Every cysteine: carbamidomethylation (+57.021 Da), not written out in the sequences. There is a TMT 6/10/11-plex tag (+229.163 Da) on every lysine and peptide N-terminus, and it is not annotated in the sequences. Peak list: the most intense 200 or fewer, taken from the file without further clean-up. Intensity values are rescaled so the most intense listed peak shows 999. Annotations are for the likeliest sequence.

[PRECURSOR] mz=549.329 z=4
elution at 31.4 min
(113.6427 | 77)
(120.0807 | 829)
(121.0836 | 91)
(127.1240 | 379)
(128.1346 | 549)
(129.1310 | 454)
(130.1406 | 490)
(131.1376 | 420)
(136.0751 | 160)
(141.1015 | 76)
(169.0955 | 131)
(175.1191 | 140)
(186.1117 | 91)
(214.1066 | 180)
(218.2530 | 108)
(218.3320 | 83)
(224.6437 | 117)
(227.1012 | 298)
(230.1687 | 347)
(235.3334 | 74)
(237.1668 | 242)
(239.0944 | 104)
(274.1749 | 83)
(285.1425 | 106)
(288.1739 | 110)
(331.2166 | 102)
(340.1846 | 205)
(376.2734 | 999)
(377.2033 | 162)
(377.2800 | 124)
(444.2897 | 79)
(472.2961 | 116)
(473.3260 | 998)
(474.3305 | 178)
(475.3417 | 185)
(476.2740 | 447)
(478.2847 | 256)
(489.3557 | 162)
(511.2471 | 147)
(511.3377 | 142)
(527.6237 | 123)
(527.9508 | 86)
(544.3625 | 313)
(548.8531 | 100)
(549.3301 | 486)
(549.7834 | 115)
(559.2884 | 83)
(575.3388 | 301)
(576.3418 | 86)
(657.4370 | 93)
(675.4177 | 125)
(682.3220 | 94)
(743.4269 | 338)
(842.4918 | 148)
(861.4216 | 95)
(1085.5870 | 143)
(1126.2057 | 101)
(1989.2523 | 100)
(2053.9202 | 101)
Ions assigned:
ion	m/z
y1	376.2734
y2	473.3260
y2++	237.1668
y3	544.3625
b1	377.2033
b2	476.2740
b3	575.3388
b5	743.4269
b6	842.4918
b8	1085.5870
b3-CH4SO	511.3377
int. PA-CO	141.1015
int. PA	169.0955
int. PE	227.1012
int. PEL	340.1846
int. PAVQD	511.2471
tag ion	230.1687
reporter	127.1240
reporter	128.1346
reporter	129.1310
reporter	130.1406
reporter	131.1376
y1 iso1	377.2800
y2 iso1	474.3305
b3 iso1	576.3418
Shortlist: {"M[+15.9949]VVPAVQDPELLIAPK": "99%"}
Molecular formula: C95[13C]8H174N20[15N]2O27S
Calculated mass: 2193.2849 Da
Intensity explained: 62%
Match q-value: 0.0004
Protein match: Elongator complex protein 1 (IKBKAP, A0A8V0Y4F4)
Location: 1306-1321
Species: Gallus gallus

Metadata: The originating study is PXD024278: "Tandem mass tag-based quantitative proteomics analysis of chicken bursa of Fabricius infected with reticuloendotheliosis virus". Material from Gallus gallus was analysed. Experimental condition: strain: specific-pathogen-free chicken; material: bursa of Fabricius; fraction: 5. Proteins were digested with trypsin. MS instrument: Q Exactive Plus | fragmentation: HCD.